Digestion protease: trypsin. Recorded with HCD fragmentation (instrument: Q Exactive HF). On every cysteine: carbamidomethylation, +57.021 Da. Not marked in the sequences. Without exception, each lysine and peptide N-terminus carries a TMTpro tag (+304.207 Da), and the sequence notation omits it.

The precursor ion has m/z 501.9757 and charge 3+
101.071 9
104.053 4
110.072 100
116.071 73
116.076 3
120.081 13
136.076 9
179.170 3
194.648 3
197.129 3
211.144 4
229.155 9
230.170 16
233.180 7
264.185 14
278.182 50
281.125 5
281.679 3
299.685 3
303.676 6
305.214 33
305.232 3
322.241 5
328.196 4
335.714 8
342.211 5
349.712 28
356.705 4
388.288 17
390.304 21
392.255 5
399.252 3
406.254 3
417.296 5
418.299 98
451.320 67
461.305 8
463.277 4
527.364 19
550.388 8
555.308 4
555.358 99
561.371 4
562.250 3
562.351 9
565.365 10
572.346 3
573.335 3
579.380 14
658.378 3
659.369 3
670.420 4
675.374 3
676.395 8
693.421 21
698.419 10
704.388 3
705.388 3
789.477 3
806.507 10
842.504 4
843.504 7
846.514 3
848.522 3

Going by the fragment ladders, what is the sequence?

Neutral mass 1502.905 Da (precursor m/z 501.9757, 3+).

Starting from water plus a proton (19.018), the y series reads from the C-terminus:
y1 451.320: +432.302 = K(+304.21)
y2 579.380: +128.060 = Q
y3 693.421: +114.041 = N
y4 806.507: +113.086 = L/I
MH+ - last y ion: 697.41 = a stretch that the mass alone does not identify

b series, N-terminal end first, starting from the mass of a proton (1.007):
b1 418.299: +417.292 = L/I with the terminal +304.21
b2 555.358: +137.059 = H
b3 698.419: +143.061 = E(+14.02)

The peptide assignment is LHE[Methyl]LNQK, for which the calculated mass is 1502.907 Da. Note that the steps do not separate L from I.

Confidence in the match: 90%
Assigned peaks: imm. Q = 101.07; imm. H = 110.07; b2++ = 278.18; int. HE[Methyl] = 281.13; y2-NH3++ = 281.68; cleaved tag = 305.21; b3++ = 349.71; a1 = 390.30; b4++ = 406.25; b1 = 418.30; y1 = 451.32; b5++ = 463.28; a2 = 527.36; b2 = 555.36; y2-H2O = 561.37; y2-NH3 = 562.35; y2 = 579.38; a3 = 670.42; y3-NH3 = 676.40; y3 = 693.42; b3 = 698.42; y4-NH3 = 789.48; y4 = 806.51